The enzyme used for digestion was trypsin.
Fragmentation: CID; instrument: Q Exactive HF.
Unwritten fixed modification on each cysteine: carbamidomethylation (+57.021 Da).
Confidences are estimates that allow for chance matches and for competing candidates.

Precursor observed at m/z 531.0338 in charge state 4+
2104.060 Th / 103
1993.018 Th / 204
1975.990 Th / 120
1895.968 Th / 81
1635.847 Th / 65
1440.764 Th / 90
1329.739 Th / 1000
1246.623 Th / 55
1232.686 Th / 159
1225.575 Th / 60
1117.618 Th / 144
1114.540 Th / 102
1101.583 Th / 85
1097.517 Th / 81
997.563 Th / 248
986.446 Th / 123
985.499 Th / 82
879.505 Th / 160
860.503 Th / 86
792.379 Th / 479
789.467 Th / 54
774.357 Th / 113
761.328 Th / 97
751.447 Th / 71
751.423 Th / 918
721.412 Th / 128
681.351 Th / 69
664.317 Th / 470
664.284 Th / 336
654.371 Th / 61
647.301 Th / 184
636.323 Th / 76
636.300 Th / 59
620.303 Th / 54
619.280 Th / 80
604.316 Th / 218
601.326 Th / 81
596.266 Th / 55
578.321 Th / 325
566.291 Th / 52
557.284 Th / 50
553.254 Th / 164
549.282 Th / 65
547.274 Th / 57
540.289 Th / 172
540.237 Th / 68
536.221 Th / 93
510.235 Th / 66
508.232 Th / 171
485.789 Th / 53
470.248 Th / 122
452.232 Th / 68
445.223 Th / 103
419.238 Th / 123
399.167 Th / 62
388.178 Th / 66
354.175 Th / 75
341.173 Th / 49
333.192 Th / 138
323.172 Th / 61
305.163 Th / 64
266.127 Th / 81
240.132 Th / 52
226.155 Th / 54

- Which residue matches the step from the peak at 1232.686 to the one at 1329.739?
  Gap: 97.053 | Match: proline (P) | Residue mass: 97.053

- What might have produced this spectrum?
  KPWDHQPPQQKPLAHWK [secure]

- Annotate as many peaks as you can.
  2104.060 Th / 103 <none>
1993.018 Th / 204 <y(16)>
1975.990 Th / 120 <y(16)-NH3>
1895.968 Th / 81 <y(15)>
1635.847 Th / 65 <none>
1440.764 Th / 90 <y(12)-NH3>
1329.739 Th / 1000 <y(11)>
1246.623 Th / 55 <none>
1232.686 Th / 159 <y(10)>
1225.575 Th / 60 <b(10)-NH3>
1117.618 Th / 144 <none>
1114.540 Th / 102 <b(9)>
1101.583 Th / 85 <none>
1097.517 Th / 81 <b(9)-NH3>
997.563 Th / 248 <none>
986.446 Th / 123 <none>
985.499 Th / 82 <none>
879.505 Th / 160 <none>
860.503 Th / 86 <none>
792.379 Th / 479 <b(6)>
789.467 Th / 54 <none>
774.357 Th / 113 <none>
761.328 Th / 97 <none>
751.447 Th / 71 <none>
751.423 Th / 918 <y(6)>
721.412 Th / 128 <none>
681.351 Th / 69 <none>
664.317 Th / 470 <b(5)>
664.284 Th / 336 <internal PWDHQ>
654.371 Th / 61 <y(5)>
647.301 Th / 184 <none>
636.323 Th / 76 <a(5)>
636.300 Th / 59 <none>
620.303 Th / 54 <none>
619.280 Th / 80 <none>
604.316 Th / 218 <none>
601.326 Th / 81 <none>
596.266 Th / 55 <none>
578.321 Th / 325 <none>
566.291 Th / 52 <none>
557.284 Th / 50 <none>
553.254 Th / 164 <none>
549.282 Th / 65 <none>
547.274 Th / 57 <none>
540.289 Th / 172 <none>
540.237 Th / 68 <none>
536.221 Th / 93 <internal PWDH>
510.235 Th / 66 <b(4)-NH3>
508.232 Th / 171 <none>
485.789 Th / 53 <none>
470.248 Th / 122 <y(3)>
452.232 Th / 68 <none>
445.223 Th / 103 <b(7) 2+>
419.238 Th / 123 <internal PLAH>
399.167 Th / 62 <internal PWD>
388.178 Th / 66 <b(6)-NH3 2+>
354.175 Th / 75 <internal PQQ>
341.173 Th / 49 <none>
333.192 Th / 138 <y(2)>
323.172 Th / 61 <internal QPP>
305.163 Th / 64 <none>
266.127 Th / 81 <internal HQ>
240.132 Th / 52 <none>
226.155 Th / 54 <b(2)>

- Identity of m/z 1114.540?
  The signal at m/z 1114.540 is annotated b(9): the first 9 residues (KPWDHQPPQ), charge 1+.